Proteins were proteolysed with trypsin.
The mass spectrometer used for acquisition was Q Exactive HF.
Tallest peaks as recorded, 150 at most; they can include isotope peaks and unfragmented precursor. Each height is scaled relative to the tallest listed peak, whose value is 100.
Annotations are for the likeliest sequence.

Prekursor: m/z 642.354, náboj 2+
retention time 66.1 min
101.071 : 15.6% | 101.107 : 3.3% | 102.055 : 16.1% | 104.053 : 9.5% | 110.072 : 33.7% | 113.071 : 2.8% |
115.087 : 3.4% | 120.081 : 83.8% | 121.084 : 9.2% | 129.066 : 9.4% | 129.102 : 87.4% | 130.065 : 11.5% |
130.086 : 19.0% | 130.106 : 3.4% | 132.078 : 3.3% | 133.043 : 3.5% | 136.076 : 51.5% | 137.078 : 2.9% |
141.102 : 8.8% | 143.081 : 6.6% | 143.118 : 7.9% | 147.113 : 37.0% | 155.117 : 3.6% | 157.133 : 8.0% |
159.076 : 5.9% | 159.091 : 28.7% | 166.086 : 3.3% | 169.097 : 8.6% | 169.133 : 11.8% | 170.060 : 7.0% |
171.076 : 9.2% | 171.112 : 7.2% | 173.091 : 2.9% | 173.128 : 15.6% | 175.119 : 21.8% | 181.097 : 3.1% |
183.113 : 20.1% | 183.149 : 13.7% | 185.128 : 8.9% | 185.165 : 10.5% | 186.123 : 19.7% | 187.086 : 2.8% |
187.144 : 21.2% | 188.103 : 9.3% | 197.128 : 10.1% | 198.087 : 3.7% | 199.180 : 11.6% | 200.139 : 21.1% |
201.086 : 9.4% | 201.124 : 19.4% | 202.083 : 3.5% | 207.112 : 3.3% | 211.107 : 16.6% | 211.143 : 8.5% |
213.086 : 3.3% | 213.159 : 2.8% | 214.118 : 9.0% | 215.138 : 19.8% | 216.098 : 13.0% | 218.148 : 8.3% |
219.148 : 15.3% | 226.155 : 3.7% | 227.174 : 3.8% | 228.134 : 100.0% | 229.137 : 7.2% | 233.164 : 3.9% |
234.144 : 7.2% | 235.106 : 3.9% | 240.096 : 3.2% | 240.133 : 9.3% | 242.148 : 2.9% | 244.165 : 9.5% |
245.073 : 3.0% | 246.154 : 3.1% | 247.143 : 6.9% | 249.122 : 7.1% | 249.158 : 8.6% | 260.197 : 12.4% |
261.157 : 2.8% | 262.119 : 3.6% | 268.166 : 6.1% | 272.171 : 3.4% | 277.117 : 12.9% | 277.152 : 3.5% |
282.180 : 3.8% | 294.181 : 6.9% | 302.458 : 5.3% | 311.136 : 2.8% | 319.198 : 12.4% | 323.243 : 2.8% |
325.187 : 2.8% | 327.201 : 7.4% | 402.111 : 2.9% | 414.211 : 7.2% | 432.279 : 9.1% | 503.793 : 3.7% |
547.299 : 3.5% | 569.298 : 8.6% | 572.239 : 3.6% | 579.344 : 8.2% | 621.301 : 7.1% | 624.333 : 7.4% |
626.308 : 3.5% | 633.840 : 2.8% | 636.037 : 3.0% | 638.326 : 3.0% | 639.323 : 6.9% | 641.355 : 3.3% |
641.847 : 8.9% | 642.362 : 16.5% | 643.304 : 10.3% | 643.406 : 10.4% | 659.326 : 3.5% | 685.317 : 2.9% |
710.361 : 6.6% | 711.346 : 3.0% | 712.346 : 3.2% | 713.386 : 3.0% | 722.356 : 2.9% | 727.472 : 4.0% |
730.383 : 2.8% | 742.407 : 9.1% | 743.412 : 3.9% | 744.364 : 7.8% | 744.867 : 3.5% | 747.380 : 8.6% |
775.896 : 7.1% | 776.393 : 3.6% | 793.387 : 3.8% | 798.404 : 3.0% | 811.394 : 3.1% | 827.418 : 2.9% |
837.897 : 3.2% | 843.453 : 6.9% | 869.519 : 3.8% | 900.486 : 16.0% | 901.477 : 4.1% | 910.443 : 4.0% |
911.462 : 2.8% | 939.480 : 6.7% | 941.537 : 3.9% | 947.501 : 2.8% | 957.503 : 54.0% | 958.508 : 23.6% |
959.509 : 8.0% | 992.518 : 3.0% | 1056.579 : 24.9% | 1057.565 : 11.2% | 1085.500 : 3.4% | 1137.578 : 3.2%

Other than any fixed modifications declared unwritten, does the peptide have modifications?
No, there is none to report.

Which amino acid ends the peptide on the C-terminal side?
Lysine, K.

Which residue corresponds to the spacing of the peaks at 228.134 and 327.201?
The difference is 99.067, which corresponds to valine (V), residue mass 99.068.

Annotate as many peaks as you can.
y1 +K at 147.11; y2 +A at 218.15; y3 +T at 319.20; y4 +L at 432.28; y5 +F at 579.34; y6 +Y at 742.41; y7 +T at 843.45; y8 +G at 900.49; y9 +G at 957.50; y10 +V at 1056.58; b2 +LN at 228.13; b3 +V at 327.20; b11 at 1137.58; y1-H2O at 129.10; y1-NH3 at 130.09; y2-NH3 at 201.12; y9-H2O at 939.48; b2-NH3 at 211.11; b9-H2O at 947.50; a2 at 200.14; parent-NH3(2+) at 633.84; internal-GGT-H2O at 198.09; internal-VGG at 214.12; internal-GGT at 216.10; imm. K at 101.11; imm. F at 120.08; imm. Y at 136.08; imm. F M+1 at 121.08; y1-H2O M+1 at 130.11; imm. Y M+1 at 137.08; b2 M+1 at 229.14; y6 M+1 at 743.41; y9 M+1 at 958.51; y9 M+2 at 959.51

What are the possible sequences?
#1 LNVGGTYFLTAK (very strong, 99%)

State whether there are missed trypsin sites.
No, none.

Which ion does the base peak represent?
m/z 228.134 is labelled b2, which refers to the first 2 residues (LN), charge 1+.

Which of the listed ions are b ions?
b2, b3 and b11.

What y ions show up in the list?
y1, y2, y3, y4, y5, y6, y7, y8, y9 and y10.